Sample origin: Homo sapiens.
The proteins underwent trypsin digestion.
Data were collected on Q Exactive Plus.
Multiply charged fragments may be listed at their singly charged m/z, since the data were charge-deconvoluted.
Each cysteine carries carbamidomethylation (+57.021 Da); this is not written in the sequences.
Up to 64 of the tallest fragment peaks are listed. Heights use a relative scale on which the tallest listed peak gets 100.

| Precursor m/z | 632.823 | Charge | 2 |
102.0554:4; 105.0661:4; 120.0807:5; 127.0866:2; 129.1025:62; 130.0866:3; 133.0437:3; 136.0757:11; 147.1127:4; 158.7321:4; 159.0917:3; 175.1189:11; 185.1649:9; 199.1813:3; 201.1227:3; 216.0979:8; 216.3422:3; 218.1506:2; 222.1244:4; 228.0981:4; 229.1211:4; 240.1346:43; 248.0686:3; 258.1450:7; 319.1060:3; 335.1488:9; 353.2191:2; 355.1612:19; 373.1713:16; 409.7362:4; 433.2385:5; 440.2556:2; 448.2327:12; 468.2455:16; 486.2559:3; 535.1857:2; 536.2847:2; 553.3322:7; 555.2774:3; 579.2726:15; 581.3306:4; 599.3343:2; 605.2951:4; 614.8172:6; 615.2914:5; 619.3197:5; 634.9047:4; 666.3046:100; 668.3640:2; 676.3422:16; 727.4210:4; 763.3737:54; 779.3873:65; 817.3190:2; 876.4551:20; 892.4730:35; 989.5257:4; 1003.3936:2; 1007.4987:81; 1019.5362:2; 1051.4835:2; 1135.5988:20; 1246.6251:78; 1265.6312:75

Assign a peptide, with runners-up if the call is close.
EKDLLSMLCR
Conf.: 0.99
Next best: n/a

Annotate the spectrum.
- 102.0554: a1
- 133.0437: imm(C(cam))
- 175.1189: y1
- 201.1227: internal LS
- 240.1346: b2-18
- 258.1450: b2
- 335.1488: y2
- 355.1612: b3-18
- 373.1713: b3
- 448.2327: y3
- 468.2455: b4-18
- 486.2559: b4
- 579.2726: y4
- 581.3306: b5-18
- 599.3343: b5
- 666.3046: y5
- 668.3640: b6-18
- 779.3873: y6
- 892.4730: y7
- 1007.4987: y8
- 1135.5988: y9

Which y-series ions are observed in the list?
y1, y2, y3, y4, y5, y6, y7, y8 and y9.

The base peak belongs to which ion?
Ion: y5. m/z: 666.3046. Corresponds to the last 5 residues (SMLCR), charge 1+.

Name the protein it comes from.
Syntabulin (SYBU, Q9NX95), residues 201 to 210.

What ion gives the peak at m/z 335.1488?
The peak at m/z 335.1488 is the ion y2, which here means the last 2 residues (CR), charge 1+.